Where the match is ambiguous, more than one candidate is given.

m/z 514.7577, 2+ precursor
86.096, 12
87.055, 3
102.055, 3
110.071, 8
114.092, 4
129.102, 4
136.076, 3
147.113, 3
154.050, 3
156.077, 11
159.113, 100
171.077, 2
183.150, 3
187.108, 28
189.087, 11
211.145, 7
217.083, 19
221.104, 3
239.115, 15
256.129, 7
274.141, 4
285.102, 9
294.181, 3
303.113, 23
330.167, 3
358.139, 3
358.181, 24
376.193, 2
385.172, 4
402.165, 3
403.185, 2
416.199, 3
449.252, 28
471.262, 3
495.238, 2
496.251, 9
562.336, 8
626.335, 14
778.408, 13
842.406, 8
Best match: SVSELPIM[Oxidation]H - almost certain
Matched intensity: 89%; Measured neutral mass: 1027.501 Da
Marked peaks: 86.096 immonium L/I, 102.055 immonium E, 110.071 immonium H, 156.077 y1, 159.113 a2, 183.150 LP-CO internal, 187.108 b2, 189.087 SE-CO internal, 211.145 LP internal, 217.083 SE internal, 239.115 y2-CH4SO, 256.129 b3-H2O, 274.141 b3, 285.102 y2-H2O, 303.113 y2, 330.167 SEL internal, 358.181 PIM[Oxidation] internal, 385.172 b4-H2O, 403.185 b4, 416.199 y3, 449.252 y4-CH4SO, 471.262 LPIM[Oxidation] internal, 495.238 y4-H2O, 562.336 y5-CH4SO, 626.335 y5, 778.408 y7-CH4SO, 842.406 y7

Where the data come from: The biological source of the sample is Homo sapiens. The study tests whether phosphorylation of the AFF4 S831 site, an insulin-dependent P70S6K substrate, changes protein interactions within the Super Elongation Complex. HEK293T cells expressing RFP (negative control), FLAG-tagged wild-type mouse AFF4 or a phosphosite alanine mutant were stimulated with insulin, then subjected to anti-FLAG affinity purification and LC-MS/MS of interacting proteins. Sample details: strain: HEK293T; material: cells; treatment: insulin; dose: 100 nM; time: 30 min; extract: anti-FLAG immunoprecipitation. Protease used: trypsin. Note that the instrument was Orbitrap Fusion Lumos. Note that fragments of known charge are reported as if singly charged.